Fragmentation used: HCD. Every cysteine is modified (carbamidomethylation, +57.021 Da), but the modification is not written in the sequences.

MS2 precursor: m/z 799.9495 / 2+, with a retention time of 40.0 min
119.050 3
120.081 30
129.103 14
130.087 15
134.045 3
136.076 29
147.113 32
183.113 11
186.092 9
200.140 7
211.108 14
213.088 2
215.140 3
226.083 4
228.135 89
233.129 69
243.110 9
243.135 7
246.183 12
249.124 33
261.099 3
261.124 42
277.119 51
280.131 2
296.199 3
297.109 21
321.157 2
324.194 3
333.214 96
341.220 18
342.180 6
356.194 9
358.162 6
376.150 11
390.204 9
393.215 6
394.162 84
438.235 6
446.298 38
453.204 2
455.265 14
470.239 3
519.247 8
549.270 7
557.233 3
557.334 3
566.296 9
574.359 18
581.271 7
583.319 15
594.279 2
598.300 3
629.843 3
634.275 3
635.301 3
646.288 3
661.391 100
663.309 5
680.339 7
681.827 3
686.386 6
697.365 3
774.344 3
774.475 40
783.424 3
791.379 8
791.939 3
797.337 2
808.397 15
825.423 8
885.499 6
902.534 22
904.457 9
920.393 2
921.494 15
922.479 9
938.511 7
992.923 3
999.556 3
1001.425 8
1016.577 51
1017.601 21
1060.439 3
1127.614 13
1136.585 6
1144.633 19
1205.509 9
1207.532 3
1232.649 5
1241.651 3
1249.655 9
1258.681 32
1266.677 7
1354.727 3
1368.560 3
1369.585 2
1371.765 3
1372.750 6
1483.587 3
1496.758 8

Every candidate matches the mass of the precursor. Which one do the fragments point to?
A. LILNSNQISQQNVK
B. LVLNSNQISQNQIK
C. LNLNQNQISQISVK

Select C (LNLNQNQISQISVK). Tally of matched b and y ions: 3 for A, 1 for B and 22 for C.

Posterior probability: 99%
Assignments: y6 661.391, y3 333.214, b2 228.135, y9 1016.577, y7 774.475, y4 446.298, y1 147.113, y11 1258.681, y8 902.534, y10 1144.633, b3 341.220, y5 574.359, y1-NH3 130.087, b5 583.319, b7-NH3 808.397, b2-NH3 211.108, y1-H2O 129.103, b4 455.265, y10-NH3 1127.614, y2 246.183, b11-NH3 1249.655, int(LNQ) 356.194, b5-NH3 566.296, int(NQ) 243.110, b7 825.423, b8 938.511, b6-NH3 680.339, a2 200.140, b11 1266.677, int(NLN) 342.180, y12++ 686.386, b4-NH3 438.235, int(NLNQ) 470.239, y5-NH3 557.334, y12 1371.765, b3-NH3 324.194, y12-NH3 1354.727, y9-NH3 999.556, b6 697.365, y11++ 629.843, y11-NH3 1241.651